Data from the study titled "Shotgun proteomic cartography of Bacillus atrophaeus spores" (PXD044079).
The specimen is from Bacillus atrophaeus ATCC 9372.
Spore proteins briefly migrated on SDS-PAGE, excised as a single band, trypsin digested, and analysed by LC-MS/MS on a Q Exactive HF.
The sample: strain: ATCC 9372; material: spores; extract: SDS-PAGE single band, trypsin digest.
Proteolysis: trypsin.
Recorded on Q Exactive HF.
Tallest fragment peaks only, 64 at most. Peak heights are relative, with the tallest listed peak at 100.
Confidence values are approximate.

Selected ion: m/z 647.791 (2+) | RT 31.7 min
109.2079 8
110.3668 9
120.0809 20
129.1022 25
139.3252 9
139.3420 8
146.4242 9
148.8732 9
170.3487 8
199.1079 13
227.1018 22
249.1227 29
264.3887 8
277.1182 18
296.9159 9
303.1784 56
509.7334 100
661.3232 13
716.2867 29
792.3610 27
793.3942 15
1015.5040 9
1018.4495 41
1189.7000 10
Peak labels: imm. F (120.0809), EP-CO internal (199.1079), EP internal (227.1018), a2 (249.1227), b2 (277.1182), y2 (303.1784), y8^2 (509.7334), y5 (661.3232), PEMKDD internal (716.2867), y6 (792.3610), y8 (1018.4495)
Call: FEPEMKDDQR
Chance of being right: 90%
Modified residues: none; Elemental formula: C54H83N15O20S; Calculated monoisotopic mass: 1293.5660 Da; Bond coverage: 4 of 9; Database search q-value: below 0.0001; Measured neutral mass: 1293.567 Da